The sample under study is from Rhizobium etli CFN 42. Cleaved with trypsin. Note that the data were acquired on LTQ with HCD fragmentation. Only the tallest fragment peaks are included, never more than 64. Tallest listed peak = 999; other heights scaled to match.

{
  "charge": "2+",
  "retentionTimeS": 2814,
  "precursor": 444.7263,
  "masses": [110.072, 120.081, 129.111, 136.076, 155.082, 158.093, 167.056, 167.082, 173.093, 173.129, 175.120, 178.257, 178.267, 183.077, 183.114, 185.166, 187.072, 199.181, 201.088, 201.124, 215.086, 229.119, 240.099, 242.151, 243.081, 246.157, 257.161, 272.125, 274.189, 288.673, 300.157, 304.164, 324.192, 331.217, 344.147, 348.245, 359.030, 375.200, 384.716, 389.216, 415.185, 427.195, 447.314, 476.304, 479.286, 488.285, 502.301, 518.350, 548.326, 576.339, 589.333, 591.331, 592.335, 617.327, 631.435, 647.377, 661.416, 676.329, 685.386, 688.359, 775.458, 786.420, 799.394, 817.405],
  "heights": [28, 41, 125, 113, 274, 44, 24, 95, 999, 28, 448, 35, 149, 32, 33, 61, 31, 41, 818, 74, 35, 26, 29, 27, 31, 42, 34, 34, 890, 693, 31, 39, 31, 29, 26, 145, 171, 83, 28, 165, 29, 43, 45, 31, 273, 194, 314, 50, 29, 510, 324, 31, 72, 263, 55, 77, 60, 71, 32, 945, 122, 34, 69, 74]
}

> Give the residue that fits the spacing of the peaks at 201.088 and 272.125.
The gap amounts to 71.037; the matching residue is alanine (A) at residue mass 71.037.

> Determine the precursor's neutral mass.
Neutral mass = 2 × (m/z − 1.00728) = 887.438 Da.

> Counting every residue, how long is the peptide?
Residues: 8.

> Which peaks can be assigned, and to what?
173.093  a2
688.359  y6
274.189  y2
201.088  b2
175.120  y1
502.301  y4
617.327  y5
389.216  y3
201.124  internal-DL-CO
817.405  y7
799.394  y7-H2O
158.093  y1-NH3
272.125  b3
257.161  y2-NH3
183.077  b2-H2O
187.072  internal-AD
300.157  internal-ADL
415.185  internal-ADLD
229.119  internal-DL
344.147  internal-DLD

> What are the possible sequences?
{"AEADLDVR": "confident, 99%"}